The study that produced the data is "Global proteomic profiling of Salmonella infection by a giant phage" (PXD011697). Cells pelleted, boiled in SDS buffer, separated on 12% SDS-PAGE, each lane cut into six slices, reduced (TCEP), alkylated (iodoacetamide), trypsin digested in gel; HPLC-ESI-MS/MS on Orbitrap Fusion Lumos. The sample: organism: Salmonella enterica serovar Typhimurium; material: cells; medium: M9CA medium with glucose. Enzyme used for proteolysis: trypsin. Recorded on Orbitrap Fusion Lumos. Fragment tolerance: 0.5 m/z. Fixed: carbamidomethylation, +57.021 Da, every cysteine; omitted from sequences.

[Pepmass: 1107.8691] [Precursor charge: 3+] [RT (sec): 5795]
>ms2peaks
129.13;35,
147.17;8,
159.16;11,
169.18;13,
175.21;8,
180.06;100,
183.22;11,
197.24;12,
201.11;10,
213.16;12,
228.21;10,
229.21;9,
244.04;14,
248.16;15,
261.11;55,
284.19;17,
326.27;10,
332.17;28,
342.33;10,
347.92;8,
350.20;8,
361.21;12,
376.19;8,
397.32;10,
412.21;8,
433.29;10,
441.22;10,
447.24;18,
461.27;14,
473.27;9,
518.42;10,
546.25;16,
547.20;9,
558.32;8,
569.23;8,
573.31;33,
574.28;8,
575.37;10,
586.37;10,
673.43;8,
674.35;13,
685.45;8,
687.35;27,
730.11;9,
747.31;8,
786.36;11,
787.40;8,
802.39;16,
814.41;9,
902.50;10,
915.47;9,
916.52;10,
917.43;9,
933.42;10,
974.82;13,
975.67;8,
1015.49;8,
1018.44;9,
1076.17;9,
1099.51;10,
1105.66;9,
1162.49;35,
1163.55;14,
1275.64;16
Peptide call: LM[Oxidation]AENGNWLVEVKPWYVIGSTDDNPDITK as its M+1 isotope (likely); alternatively LMAQNGNWMVEVKPWYVLGSTDDNPDITK (unlikely)
More than one peptide fits the precursor and some of the fragments.
Neutral mass: 3320.585 Da (M+1 peak)
Assigned peaks for the first candidate: 147.17 y1, 248.16 y2, 361.21 y3, 573.31 y5, 687.35 y6, 802.39 y7, 917.43 y8, 1018.44 y9, 1162.49 y11, 1275.64 y12, 261.11 b2, 332.17 b3, 461.27 b4, 575.37 b5, 129.13 y1-H2O, 558.32 b5-NH3, 1099.51 b19-H2O(2+), 159.16 W immonium, 574.28 y5 iso1, 1163.55 y11 iso1